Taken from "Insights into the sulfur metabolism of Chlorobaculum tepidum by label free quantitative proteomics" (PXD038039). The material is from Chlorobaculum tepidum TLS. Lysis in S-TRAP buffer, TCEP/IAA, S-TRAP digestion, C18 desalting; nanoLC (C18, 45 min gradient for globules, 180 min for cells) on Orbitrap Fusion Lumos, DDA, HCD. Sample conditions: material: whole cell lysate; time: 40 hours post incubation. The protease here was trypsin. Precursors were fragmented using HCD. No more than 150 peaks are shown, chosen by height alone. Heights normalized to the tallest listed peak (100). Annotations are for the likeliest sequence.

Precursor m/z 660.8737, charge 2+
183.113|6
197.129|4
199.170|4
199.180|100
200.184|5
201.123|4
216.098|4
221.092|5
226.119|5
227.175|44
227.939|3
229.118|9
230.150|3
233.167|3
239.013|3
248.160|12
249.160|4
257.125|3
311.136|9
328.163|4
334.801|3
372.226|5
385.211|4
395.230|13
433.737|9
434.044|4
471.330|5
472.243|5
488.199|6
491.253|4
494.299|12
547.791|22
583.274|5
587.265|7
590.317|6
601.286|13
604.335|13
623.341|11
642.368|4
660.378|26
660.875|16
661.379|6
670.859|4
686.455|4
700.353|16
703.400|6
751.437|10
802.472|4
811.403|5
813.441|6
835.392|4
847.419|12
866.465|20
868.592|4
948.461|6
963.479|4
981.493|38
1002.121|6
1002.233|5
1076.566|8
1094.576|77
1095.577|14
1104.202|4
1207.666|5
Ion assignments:
y(2): 248.16
y(3): 395.23
y(4): 494.30
y(5): 623.34
y(6): 751.44
y(7): 866.47
y(7)(2+): 433.74
y(8): 981.49
y(8)(2+): 491.25
y(9): 1094.58
y(9)(2+): 547.79
y(10): 1207.67
y(10)(2+): 604.34
b(2): 227.18
y(2)-18: 230.15
y(8)-18: 963.48
y(9)-18: 1076.57
a(2): 199.18
precursor(2+): 660.88
int. LD-28: 201.12
int. LD: 229.12
int. LDDK: 472.24
int. DDKE: 488.20
a(2) M+1: 200.18
precursor(2+) M+1: 661.38
y(9) M+1: 1095.58
Ranking:
  IILDDKEVFTK (99%)
Modified residues: none | Chemical formula: C61H101N13O19 | Theoretical neutral mass: 1319.7337 Da | Precursor mass error: -0.6 ppm | Backbone bonds with an ion: 9 of 10 | Organism: Chlorobaculum tepidum | Measured neutral mass: 1319.733 Da